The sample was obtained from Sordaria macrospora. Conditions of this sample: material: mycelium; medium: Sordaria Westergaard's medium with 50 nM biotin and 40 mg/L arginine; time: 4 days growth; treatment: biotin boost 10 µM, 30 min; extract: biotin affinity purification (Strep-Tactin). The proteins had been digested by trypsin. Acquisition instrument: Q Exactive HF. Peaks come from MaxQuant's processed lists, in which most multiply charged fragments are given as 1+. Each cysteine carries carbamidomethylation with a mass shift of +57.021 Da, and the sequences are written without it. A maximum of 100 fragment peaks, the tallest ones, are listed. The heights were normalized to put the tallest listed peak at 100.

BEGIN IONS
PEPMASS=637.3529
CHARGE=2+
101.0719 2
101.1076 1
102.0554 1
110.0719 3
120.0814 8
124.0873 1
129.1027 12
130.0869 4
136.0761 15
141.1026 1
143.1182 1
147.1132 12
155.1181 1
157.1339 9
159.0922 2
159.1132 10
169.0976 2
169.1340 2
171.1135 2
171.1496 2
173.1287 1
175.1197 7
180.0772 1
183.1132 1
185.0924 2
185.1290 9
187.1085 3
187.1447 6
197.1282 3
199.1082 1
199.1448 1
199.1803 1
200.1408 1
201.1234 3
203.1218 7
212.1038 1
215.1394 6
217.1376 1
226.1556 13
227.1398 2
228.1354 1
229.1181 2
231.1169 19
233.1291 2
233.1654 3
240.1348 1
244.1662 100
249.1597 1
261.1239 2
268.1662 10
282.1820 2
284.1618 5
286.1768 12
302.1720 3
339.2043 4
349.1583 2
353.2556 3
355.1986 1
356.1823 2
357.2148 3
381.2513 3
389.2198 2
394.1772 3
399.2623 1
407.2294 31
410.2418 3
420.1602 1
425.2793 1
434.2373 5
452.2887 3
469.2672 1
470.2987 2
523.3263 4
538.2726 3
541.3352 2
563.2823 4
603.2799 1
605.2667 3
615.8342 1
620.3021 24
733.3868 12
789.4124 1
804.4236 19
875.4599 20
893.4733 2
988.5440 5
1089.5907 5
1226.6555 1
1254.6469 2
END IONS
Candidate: ALTLAALGEGTTR
Est. probability: 90%
Chemical formula: C54H96N16O19
Precursor mass error: -9.8 ppm
Bonds covered: 9 of 12
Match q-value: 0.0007
Precursor neutral mass: 1272.691 Da
Order not shown by the fragments: A1-L2, G10-T12
Matched peaks:
620.3021 → y6
875.4599 → y9
804.4236 → y8
733.3868 → y7
286.1768 → b3
268.1662 → b3-H2O
157.1339 → a2
185.1290 → b2
175.1197 → y1
434.2373 → y4
988.5440 → y10
1089.5907 → y11
523.3263 → b6-H2O
563.2823 → y5
357.2148 → int(TLAA)
381.2513 → b4-H2O
452.2887 → b5-H2O
470.2987 → b5
541.3352 → b6
399.2623 → b4
102.0554 → immonium E
603.2799 → y6-NH3